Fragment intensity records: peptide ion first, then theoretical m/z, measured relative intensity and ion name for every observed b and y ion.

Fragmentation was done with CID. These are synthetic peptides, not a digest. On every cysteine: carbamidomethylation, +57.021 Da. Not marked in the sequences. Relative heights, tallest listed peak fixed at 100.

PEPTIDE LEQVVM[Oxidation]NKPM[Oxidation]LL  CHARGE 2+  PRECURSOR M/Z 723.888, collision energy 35
BEGIN PEAKS
> 243.134 15 b2
> 245.186 11 y2
> 371.193 34 b3
> 392.221 2 y3
> 439.727 4 y7(2+)
> 470.261 33 b4
> 479.755 1 b8(2+)
> 489.274 67 y4
> 528.281 10 b9(2+)
> 538.796 3 y9(2+)
> 569.329 58 b5
> 601.799 36 b10(2+)
> 602.825 100 y10(2+)
> 617.369 34 y5
> 658.341 29 b11(2+)
> 667.346 13 y11(2+)
> 716.365 17 b6
> 731.412 29 y6
> 830.408 24 b7
> 878.447 98 y7
> 958.503 53 b8
> 977.516 87 y8
> 1055.555 7 b9
> 1076.584 34 y9
> 1202.591 21 b10
> 1204.643 9 y10
END PEAKS

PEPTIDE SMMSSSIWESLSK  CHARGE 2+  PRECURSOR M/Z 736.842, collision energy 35
BEGIN PEAKS
> 219.080 7 b2
> 234.145 7 y2
> 347.229 7 y3
> 350.120 11 b3
> 375.195 4 y6(2+)
> 434.261 36 y4
> 437.152 9 b4
> 524.184 5 b5
> 562.285 2 y10(2+)
> 563.304 33 y5
> 611.216 7 b6
> 627.805 73 y11(2+)
> 693.326 7 y12(2+)
> 724.300 14 b7
> 749.383 100 y6
> 862.467 30 y7
> 910.380 11 b8
> 949.499 50 y8
> 1036.531 49 y9
> 1039.422 20 b9
> 1123.563 82 y10
> 1126.454 7 b10
> 1239.538 9 b11
> 1254.604 58 y11
> 1326.570 8 b12
END PEAKS

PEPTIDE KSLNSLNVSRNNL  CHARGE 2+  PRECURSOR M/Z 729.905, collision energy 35
BEGIN PEAKS
> 329.218 4 b3
> 360.188 1 y3
> 428.748 1 b8(2+)
> 443.261 5 b4
> 472.264 2 b9(2+)
> 516.289 16 y4
> 530.293 4 b5
> 550.315 6 b10(2+)
> 565.799 1 y10(2+)
> 603.321 67 y5
> 607.336 20 b11(2+)
> 622.341 2 y11(2+)
> 643.377 14 b6
> 664.357 100 b12(2+)
> 665.857 24 y12(2+)
> 702.389 31 y6
> 757.420 7 b7
> 816.432 69 y7
> 856.489 22 b8
> 929.516 35 y8
> 943.521 6 b9
> 1016.548 46 y9
> 1099.622 8 b10
> 1130.591 33 y10
> 1213.665 2 b11
> 1243.675 22 y11
> 1330.707 46 y12
END PEAKS

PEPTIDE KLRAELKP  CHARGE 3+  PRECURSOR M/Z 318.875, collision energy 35
BEGIN PEAKS
> 116.071 40 y1
> 356.229 13 b6(2+)
> 357.250 20 y3
> 413.761 93 y7(2+)
> 420.277 100 b7(2+)
END PEAKS

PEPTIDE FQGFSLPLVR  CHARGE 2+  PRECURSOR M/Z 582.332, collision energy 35
BEGIN PEAKS
> 276.134 32 b2
> 333.156 8 b3
> 387.271 1 y3
> 480.224 10 b4
> 484.324 31 y4
> 508.798 4 y9(2+)
> 567.256 3 b5
> 597.408 11 y5
> 680.340 7 b6
> 684.440 33 y6
> 831.509 10 y7
> 888.530 100 y8
> 890.477 2 b8
> 989.545 2 b9
END PEAKS